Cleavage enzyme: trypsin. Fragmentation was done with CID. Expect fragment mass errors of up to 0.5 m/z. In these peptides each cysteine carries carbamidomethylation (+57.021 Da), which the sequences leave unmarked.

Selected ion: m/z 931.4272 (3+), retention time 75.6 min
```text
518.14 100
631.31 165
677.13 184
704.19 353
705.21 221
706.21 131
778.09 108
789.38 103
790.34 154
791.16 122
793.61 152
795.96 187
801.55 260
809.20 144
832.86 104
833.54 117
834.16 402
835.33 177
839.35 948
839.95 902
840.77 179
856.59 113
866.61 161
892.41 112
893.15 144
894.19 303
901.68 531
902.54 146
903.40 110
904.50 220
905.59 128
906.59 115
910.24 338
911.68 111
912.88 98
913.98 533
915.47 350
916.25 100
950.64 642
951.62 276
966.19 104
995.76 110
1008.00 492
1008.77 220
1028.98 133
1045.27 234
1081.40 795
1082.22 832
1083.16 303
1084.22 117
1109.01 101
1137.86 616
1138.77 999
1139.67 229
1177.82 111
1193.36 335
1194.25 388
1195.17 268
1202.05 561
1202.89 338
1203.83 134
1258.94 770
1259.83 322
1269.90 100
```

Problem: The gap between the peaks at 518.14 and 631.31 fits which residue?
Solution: The interval measures 113.17 and matches leucine or isoleucine (L/I), residue mass 113.08.

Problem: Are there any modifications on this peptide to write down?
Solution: Yes, as follows: oxidation on M6.

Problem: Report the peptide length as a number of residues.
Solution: 23 residues long.

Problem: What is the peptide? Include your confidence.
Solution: LYIQIM[Oxidation]DPADEDKYDFDPLDMTK
Match confidence: 0.99

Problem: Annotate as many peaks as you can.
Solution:
704.19  y6+
809.20  y13++
866.61  y14++
901.68  y15++
950.64  y16++
1008.00  y17++
1137.86  y19++
1202.05  y20++
1258.94  y21++
518.14  b4+
631.31  b5+
856.59  b14++
913.98  b15++
1045.27  b17++
1081.40  y9+ or y18++

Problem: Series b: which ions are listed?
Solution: b4, b5, b14, b15 and b17.